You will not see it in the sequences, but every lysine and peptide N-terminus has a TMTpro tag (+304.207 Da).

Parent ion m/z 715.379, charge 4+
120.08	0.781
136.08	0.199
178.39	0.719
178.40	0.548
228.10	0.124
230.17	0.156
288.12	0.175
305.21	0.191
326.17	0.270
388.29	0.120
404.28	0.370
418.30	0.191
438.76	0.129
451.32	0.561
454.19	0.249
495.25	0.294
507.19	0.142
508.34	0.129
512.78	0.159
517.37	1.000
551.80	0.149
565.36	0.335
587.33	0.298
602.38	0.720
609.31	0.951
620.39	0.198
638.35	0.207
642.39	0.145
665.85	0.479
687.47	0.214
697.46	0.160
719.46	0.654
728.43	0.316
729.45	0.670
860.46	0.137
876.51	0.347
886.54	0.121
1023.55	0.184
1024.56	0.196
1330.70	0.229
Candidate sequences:
1) SHLW(diox)EIDIPLDEQAFYNK	0.90
Modifications: dioxidation on W4; Chemical formula: C119[13C]14H198N26[15N]4O39; Theoretical neutral mass: 2857.4784 Da; Matched intensity: 38%; Backbone bonds with an ion: 9 of 17; Source protein: DNA-directed RNA polymerase III subunit RPC5 (RPC37, P36121); Taxon: Saccharomyces cerevisiae; Observed mass: 2857.487 Da
Peak assignments: 120.08 -> imm. F, 136.08 -> imm. Y, 305.21 -> intact tag, 326.17 -> internal DIP, 451.32 -> y(1), 495.25 -> b(5)++, 551.80 -> b(6)++, 565.36 -> y(2), 609.31 -> b(7)++, 642.39 -> b(3), 665.85 -> b(8)++, 728.43 -> y(3), 860.46 -> b(4), 1330.70 -> b(8)

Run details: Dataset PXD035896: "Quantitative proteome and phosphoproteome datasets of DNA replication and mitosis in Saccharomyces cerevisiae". Species of origin: Saccharomyces cerevisiae. Cleaved with trypsin. Peptide fragmentation: HCD.